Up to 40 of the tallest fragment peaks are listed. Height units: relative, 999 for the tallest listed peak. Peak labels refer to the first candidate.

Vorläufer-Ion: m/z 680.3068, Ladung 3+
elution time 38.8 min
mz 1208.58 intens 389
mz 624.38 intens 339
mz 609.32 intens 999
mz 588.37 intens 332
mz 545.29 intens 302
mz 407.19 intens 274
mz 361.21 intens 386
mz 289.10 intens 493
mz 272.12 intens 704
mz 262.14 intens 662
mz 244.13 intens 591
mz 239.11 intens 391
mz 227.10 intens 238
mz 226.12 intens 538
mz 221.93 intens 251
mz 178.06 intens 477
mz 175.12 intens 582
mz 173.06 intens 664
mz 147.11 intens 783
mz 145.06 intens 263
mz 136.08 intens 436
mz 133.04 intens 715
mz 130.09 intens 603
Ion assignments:
  147.11 y1
  262.14 y2
  361.21 y3
  588.37 y5
  1208.58 y11
  173.06 b2
  272.12 b3
  130.09 y1-NH3
  145.06 a2
  244.13 a3
  289.10 int. C[Carbamidomethyl]Q
  133.04 immonium C(cam)
Interpretation: DGVGDVC[Carbamidomethyl]QGDFDADKVVDK
P(correct): 90%
Mods: carbamidomethylation on C7
Molecular formula: C84H131N23O34S
Matched intensity: 58%
Cleavages seen: 7 of 18
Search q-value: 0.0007
Protein: Cartilage oligomeric matrix protein (COMP, F6U3D3)
Protein positions: 502-520
Stretches of unproven order: D1-G2, G4-Q8, G9-D14, K15-V16

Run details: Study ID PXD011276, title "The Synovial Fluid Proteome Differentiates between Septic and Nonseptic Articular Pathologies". The sample material stems from Equus caballus. Conditions of this sample: material: synovial fluid; health: osteochondrosis; extract: ProteoMiner low-abundance protein enrichment, on-bead tryptic digest. Cleaved with trypsin. The instrument was Q Exactive.